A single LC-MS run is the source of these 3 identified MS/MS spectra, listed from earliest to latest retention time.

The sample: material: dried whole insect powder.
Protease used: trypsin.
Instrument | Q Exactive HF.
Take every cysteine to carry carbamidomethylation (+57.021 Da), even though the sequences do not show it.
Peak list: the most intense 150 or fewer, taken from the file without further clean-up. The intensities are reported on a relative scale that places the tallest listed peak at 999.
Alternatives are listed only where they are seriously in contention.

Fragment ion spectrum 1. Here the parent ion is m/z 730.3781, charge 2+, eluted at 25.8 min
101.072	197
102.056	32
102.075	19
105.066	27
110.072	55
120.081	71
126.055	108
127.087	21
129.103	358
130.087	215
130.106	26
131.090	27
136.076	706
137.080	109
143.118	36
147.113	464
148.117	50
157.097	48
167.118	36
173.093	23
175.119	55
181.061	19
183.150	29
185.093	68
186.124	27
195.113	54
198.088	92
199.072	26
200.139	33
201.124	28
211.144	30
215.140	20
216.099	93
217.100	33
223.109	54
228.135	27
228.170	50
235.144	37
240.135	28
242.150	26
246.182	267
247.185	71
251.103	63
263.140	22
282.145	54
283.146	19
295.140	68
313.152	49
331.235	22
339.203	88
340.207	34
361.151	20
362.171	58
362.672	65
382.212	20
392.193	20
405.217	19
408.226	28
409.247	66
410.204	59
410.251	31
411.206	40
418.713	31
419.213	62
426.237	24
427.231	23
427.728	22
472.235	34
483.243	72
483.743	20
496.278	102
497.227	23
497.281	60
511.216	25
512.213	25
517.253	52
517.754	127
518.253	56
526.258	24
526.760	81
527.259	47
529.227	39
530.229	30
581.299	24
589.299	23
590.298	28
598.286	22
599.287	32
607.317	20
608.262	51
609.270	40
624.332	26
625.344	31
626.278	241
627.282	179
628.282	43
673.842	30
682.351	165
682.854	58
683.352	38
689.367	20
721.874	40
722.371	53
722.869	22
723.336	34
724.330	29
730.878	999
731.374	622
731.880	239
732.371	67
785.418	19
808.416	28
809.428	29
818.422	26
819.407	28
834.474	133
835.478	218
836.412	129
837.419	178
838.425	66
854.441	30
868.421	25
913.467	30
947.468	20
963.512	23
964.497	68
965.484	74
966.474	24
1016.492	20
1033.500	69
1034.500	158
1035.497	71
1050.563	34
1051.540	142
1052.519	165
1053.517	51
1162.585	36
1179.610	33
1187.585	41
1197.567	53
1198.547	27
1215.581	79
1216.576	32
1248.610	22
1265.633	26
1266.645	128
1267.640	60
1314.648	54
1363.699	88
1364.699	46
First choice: PPSQSEPLQSYVK
Reliability: 0.99
Close rivals: none
Calculated mass: 1458.7355 Da | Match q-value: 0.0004 | Peptide ends: one end was not made by the enzyme
Peak assignments: 101.072 is imm(Q); 102.056 is imm(E); 102.075 is imm(Q) isotope; 129.103 is y1-H2O; 130.087 is y1-NH3; 130.106 is y1-H2O isotope; 131.090 is y1-NH3 isotope; 136.076 is imm(Y); 137.080 is imm(Y) isotope; 147.113 is y1; 148.117 is y1 isotope; 167.118 is a2; 195.113 is b2; 228.170 is y2-H2O; 246.182 is y2; 247.185 is y2 isotope; 282.145 is b3; 283.146 is b3 isotope; 295.140 is PSQ-H2O internal; 313.152 is PSQ internal; 339.203 is PLQ internal; 340.207 is PLQ internal isotope; 382.212 is a4; 392.193 is b4-H2O; 409.247 is y3; 410.204 is b4; 410.251 is y3 isotope; 426.237 is PLQS internal; 496.278 is y4; 497.281 is y4 isotope; 529.227 is PSQSE internal; 581.299 is y10-NH3²⁺; 589.299 is PLQSY internal; 598.286 is a6; 607.317 is y5-NH3; 608.262 is b6-H2O; 609.270 is b6-H2O isotope; 624.332 is y5; 626.278 is b6; 627.282 is b6 isotope; 628.282 is b6 2nd isotope; 723.336 is b7; 808.416 is a8; 834.474 is y7; 836.412 is b8; 963.512 is y8; 1033.500 is b10-H2O; 1248.610 is y11-NH3; 1265.633 is y11

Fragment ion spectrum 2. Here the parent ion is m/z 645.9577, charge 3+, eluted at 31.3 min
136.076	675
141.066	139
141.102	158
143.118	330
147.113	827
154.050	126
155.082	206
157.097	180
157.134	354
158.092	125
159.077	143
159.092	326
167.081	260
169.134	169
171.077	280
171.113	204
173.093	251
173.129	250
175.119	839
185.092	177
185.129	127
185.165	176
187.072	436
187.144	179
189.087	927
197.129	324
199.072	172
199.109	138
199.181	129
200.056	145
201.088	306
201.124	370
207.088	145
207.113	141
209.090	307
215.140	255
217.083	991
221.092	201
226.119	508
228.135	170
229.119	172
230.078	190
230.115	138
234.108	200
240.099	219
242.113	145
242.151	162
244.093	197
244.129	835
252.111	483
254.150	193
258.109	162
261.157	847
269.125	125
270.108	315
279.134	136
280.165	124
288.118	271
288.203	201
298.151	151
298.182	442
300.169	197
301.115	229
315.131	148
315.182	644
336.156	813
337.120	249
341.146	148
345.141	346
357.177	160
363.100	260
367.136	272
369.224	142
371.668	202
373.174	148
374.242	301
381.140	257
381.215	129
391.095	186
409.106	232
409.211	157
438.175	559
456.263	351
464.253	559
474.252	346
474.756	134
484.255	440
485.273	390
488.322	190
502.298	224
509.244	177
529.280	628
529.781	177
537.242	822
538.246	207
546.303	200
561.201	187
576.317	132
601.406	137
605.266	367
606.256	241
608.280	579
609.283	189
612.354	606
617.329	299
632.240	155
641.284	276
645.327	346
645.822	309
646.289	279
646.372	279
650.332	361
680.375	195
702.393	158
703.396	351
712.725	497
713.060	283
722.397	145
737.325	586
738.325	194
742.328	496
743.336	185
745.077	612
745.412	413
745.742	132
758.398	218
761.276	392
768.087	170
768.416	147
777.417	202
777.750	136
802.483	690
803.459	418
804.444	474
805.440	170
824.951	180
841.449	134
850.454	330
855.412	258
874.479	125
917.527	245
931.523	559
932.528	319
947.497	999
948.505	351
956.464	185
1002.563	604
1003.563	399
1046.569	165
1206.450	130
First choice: HNDAVAEMGEQIDQLNK plus an aluminium ion in place of three protons (+23.958 Da), site not determined
Reliability: 0.90
Close rivals: none
Peak assignments: 147.113 is y1; 244.129 is y2-NH3; 252.111 is b2; 261.157 is y2; 269.125 is b5²⁺; 367.136 is b3; 374.242 is y3; 381.140 is b7²⁺; 438.175 is b4; 485.273 is y4-NH3; 502.298 is y4; 509.244 is a5; 537.242 is b5; 538.246 is b5 isotope; 608.280 is b6; 609.283 is b6 isotope; 617.329 is y5; 761.276 is b7; 841.449 is y7-NH3; 1206.450 is b11

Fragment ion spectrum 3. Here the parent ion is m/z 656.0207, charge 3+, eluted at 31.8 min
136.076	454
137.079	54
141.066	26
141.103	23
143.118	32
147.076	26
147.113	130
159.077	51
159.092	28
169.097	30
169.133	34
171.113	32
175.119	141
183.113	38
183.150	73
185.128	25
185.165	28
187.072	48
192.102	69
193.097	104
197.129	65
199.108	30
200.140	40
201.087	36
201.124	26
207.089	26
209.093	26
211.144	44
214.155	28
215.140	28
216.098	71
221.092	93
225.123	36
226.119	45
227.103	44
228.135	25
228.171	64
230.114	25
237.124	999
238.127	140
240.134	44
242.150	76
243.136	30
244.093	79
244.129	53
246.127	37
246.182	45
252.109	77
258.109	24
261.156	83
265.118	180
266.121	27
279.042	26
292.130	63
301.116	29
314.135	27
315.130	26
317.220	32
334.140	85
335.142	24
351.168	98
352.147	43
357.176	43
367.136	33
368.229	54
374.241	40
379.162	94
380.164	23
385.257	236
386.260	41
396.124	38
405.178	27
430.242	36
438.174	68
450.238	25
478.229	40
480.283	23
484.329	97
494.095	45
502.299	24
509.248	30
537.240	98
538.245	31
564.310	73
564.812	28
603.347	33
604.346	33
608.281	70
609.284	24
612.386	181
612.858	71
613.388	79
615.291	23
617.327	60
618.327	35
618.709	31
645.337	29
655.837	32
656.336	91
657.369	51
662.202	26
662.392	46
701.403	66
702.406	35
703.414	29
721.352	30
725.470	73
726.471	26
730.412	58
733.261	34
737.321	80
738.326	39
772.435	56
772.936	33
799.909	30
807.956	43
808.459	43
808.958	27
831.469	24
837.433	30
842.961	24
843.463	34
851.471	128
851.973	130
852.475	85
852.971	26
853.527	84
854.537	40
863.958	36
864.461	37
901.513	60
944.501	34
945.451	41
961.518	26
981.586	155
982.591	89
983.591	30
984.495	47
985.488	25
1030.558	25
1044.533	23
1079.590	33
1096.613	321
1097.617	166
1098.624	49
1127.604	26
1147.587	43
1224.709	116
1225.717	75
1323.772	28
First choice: TYSAGYVKN[+0.9840]QQIQVPLR
Reliability: 0.95
Close rivals: none
Calculated mass: 1965.0320 Da | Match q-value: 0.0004
Peak assignments: 136.076 is imm(Y); 137.079 is imm(Y) isotope; 141.066 is SA-H2O internal; 159.077 is SA internal; 169.133 is VP-CO internal; 175.119 is y1; 183.150 is PL-CO internal; 193.097 is GY-CO internal; 197.129 is VP internal; 200.140 is QV-CO internal; 211.144 is PL internal; 214.155 is QI-CO internal; 216.098 is SAG internal; 221.092 is GY internal; 228.135 is QV internal; 228.171 is VK internal; 237.124 is a2; 238.127 is a2 isotope; 242.150 is QI internal; 244.093 is N[+0.9840]Q internal; 244.129 is KN[+0.9840] internal; 265.118 is b2; 266.121 is b2 isotope; 292.130 is AGY internal; 334.140 is b3-H2O; 335.142 is b3-H2O isotope; 368.229 is y3-NH3; 379.162 is YSAG internal; 380.164 is YSAG internal isotope; 385.257 is y3; 386.260 is y3 isotope; 405.178 is b4-H2O; 484.329 is y4; 604.346 is y10-NH3²⁺; 612.386 is y5; 612.858 is y10²⁺; 613.388 is y5 isotope; 662.392 is y11²⁺; 725.470 is y6; 726.471 is y6 isotope; 772.435 is y13²⁺; 772.936 is y13²⁺ isotope; 807.956 is y14²⁺; 808.459 is y14²⁺ isotope; 808.958 is y14²⁺ 2nd isotope; 842.961 is y15-NH3²⁺; 843.463 is y15-NH3²⁺ isotope; 851.471 is y15²⁺; 851.973 is y15²⁺ isotope; 852.475 is y15²⁺ 2nd isotope; 852.971 is y15²⁺ 3rd isotope; 853.527 is y7; 854.537 is y7 isotope; 981.586 is y8; 982.591 is y8 isotope; 983.591 is y8 2nd isotope; 1079.590 is y9-NH3; 1096.613 is y9; 1097.617 is y9 isotope; 1098.624 is y9 2nd isotope; 1224.709 is y10; 1225.717 is y10 isotope; 1323.772 is y11